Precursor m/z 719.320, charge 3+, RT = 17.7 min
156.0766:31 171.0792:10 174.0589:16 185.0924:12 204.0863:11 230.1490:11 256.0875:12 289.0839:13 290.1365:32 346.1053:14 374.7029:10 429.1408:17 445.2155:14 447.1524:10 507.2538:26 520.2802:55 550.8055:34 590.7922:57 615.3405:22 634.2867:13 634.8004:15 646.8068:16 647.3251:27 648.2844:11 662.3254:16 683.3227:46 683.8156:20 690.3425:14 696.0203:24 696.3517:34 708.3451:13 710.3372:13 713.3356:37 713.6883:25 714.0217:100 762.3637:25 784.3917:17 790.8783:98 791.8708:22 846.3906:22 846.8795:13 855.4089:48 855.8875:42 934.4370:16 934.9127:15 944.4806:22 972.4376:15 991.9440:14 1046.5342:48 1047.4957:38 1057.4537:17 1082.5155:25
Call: [+42.0106]-MDGTEGSAGQPGPAERSHRSS
Conf.: good
Modified residues: acetylation on the N-terminus | Bonds covered: 8 of 20 | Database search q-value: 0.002 | Source protein: FERM domain-containing protein 8 (FRMD8, Q9BZ67) | Residues: 1-21 | Precursor neutral mass: 2154.938 Da | Stretches of unproven order: S7-A8, G9-Q10, P11-S21
Ion assignments: 174.0589 b1, 289.0839 b2, 346.1053 b3, 429.1408 b4-H2O, 447.1524 b4, 590.7922 y11^2+, 683.3227 y13^2+, 683.8156 y13^2+ 13C, 710.3372 y14-NH3^2+, 762.3637 y15^2+, 790.8783 y16^2+, 846.3906 y17-H2O^2+, 846.8795 y17-NH3^2+, 855.4089 y17^2+, 934.4370 y19^2+, 991.9440 y20^2+

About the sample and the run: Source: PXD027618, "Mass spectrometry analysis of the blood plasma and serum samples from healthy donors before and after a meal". Organism(s): Homo sapiens. Sample details: material: blood serum; clinical group: healthy; extract: endogenous peptides (below 10 kDa ultrafiltrate, C18 desalted). A protease was not used on the sample before the peptides were measured. Recorded on Q Exactive HF.